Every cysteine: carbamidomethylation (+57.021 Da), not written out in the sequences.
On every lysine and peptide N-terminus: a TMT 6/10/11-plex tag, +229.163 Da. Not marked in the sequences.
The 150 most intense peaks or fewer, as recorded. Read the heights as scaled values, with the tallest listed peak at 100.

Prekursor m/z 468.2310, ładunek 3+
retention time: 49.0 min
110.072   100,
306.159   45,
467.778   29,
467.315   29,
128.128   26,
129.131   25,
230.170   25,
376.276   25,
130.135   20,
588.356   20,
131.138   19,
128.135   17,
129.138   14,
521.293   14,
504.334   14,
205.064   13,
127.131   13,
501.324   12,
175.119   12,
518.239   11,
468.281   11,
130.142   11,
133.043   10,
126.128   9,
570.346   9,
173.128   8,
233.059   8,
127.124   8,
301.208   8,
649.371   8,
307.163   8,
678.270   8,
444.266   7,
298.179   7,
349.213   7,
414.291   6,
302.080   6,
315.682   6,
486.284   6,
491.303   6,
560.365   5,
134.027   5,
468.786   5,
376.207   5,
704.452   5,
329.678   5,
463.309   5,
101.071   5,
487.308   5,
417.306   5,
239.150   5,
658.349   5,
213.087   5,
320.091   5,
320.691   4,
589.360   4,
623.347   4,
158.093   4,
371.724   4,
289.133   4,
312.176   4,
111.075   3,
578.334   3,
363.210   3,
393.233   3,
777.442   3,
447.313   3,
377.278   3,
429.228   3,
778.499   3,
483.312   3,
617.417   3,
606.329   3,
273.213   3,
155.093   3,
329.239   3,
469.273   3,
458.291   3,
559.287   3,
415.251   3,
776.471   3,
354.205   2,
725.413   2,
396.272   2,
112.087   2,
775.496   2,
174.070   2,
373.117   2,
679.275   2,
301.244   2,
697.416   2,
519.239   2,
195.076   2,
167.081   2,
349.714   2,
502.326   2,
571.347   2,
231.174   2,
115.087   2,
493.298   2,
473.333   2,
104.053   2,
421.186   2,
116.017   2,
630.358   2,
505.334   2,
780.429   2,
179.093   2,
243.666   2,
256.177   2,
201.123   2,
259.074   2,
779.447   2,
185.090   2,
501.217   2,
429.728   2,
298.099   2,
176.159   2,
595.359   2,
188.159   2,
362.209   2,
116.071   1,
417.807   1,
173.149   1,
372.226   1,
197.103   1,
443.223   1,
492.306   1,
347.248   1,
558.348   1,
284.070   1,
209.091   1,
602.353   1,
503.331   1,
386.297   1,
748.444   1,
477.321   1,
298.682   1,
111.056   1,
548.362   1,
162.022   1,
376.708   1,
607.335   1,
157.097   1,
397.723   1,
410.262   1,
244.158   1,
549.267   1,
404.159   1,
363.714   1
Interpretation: ALSSHCPDMR
Confidence: very high
Calculated mass: 1401.6696 Da; Mass error: +1.1 ppm; Bond coverage: 9 of 9; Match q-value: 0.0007; Species: Canis lupus; Termini: one end was not made by the enzyme
Labelled peaks: 175.119 [y1], 306.159 [y2], 421.186 [y3], 518.239 [y4], 678.270 [y5], 301.208 [b1], 414.291 [b2], 501.324 [b3], 588.356 [b4], 725.413 [b5], 363.210 [b5^2], 443.223 [b6^2], 549.267 [b8^2], 158.093 [y1-NH3], 289.133 [y2-NH3], 404.159 [y3-NH3], 501.217 [y4-NH3], 483.312 [b3-H2O], 570.346 [b4-H2O], 354.205 [b5-H2O^2], 273.213 [a1], 386.297 [a2], 473.333 [a3], 560.365 [a4], 697.416 [a5], 173.128 [internal LS-CO], 185.090 [internal PD-CO], 201.123 [internal LS], 213.087 [internal PD], 298.099 [internal HC], 373.117 [internal CPD], 104.053 [imm(M)], 110.072 [imm(H)], 112.087 [imm(R-NH3)], 133.043 [imm(C(cam))], 230.170 [whole tag], 126.128 [reporter ion], 127.124 [reporter ion], 127.131 [reporter ion], 128.128 [reporter ion], 128.135 [reporter ion], 129.131 [reporter ion], 129.138 [reporter ion], 130.135 [reporter ion], 130.142 [reporter ion], 131.138 [reporter ion], 111.075 [imm(H) iso1], 231.174 [whole tag iso1], 307.163 [y2 iso1], 363.714 [b5^2 iso1], 502.326 [b3 iso1], 503.331 [b3 iso2], 519.239 [y4 iso1], 571.347 [b4-H2O iso1], 589.360 [b4 iso1], 679.275 [y5 iso1]

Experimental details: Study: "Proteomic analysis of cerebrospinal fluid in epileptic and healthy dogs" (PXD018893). The sample under study is from Canis lupus familiaris. Sample conditions: material: cerebrospinal fluid. Proteolytic enzyme: trypsin. Instrument = Q Exactive Plus.